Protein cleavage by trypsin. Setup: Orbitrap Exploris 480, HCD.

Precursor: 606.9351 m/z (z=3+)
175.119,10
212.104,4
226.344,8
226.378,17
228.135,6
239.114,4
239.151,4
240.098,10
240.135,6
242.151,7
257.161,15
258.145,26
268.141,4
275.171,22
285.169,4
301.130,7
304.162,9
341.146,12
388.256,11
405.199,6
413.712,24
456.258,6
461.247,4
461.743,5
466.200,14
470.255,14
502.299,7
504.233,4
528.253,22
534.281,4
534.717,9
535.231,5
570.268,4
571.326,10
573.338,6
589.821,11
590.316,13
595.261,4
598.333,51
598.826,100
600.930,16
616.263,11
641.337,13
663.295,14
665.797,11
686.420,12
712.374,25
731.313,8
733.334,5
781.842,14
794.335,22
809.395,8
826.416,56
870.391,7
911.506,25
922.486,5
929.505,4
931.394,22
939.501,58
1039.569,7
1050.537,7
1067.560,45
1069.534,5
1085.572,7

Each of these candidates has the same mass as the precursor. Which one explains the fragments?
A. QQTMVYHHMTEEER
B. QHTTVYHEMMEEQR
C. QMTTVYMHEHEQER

Choice A (QQTMVYHHMTEEER). Looking at matched b and y ions, we get 10 for A, 1 for B and 2 for C.

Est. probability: 99%
Peak annotations:
175.12 y1
304.16 y2
663.30 y5
794.34 y6
931.39 y7
466.20 y7++
616.26 y9++
665.80 y10++
731.31 y11++
781.84 y12++
239.11 b2-H2O
240.10 b2-NH3
341.15 b3-NH3
570.27 b5-H2O
733.33 b6-H2O
870.39 b7-H2O
504.23 b8-H2O++
600.93 prec-H2O+++
Another precursor seems to contribute: QRQDLANLQK [z=2] - y2 275.17, b2 285.17, y3 388.26, y4 502.30, b4 528.25, y5 573.34, b5 641.34, y6 686.42, b6 712.37, b7 826.42, y8 929.51, b8 939.50, b9 1067.56